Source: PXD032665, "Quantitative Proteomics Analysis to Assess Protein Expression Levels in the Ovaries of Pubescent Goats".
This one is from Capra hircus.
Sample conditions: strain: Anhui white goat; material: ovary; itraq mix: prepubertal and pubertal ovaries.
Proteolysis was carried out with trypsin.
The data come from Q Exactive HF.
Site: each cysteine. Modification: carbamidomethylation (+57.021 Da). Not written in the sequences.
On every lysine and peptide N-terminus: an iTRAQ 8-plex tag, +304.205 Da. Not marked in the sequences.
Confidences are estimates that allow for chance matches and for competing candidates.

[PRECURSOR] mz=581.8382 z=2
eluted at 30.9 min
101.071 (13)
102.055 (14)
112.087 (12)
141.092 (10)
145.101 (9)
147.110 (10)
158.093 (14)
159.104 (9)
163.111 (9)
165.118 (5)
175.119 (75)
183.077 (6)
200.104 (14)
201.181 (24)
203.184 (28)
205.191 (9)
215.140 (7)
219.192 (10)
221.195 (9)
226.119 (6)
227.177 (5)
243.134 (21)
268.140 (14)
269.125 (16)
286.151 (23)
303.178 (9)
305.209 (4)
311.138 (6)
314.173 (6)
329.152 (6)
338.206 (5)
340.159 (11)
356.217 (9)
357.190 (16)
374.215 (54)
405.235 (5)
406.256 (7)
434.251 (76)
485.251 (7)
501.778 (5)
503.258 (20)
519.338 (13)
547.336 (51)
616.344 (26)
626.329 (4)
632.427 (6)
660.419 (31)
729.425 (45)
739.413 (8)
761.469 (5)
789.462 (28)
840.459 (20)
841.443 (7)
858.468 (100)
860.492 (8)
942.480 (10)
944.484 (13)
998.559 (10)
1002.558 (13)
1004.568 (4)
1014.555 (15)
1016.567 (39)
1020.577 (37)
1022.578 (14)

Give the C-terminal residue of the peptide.
Arginine, i.e. R.

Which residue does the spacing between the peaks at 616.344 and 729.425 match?
Between the peaks lies a gap of 113.081, matching leucine or isoleucine (L/I), for which the residue mass is 113.084.

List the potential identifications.
ELLEAQR (confidence 99%)

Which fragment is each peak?
101.071: Imm-Q; 102.055: Imm-E; 112.087: Imm-R-NH3; 158.093: y1-NH3; 175.119: y1; 200.104: AQ internal; 215.140: LE-CO internal; 227.177: LL internal; 243.134: LE internal; 286.151: y2-NH3; 303.178: y2; 314.173: LEA internal; 356.217: y6-H2O^2; 357.190: y3-NH3; 374.215: y3; 406.256: a1; 434.251: b1; 485.251: y4-H2O; 503.258: y4; 519.338: a2; 547.336: b2; 616.344: y5; 632.427: a3; 660.419: b3; 729.425: y6; 761.469: a4; 789.462: b4; 860.492: b5

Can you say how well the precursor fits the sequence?
The calculated m/z comes out at 581.8403, for an error of -3.6 ppm.

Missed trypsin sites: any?
Zero.

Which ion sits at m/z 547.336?
The peak at m/z 547.336 is b2: the first 2 residues (EL), charge 1+.

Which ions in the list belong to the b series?
b1, b2, b3, b4 and b5.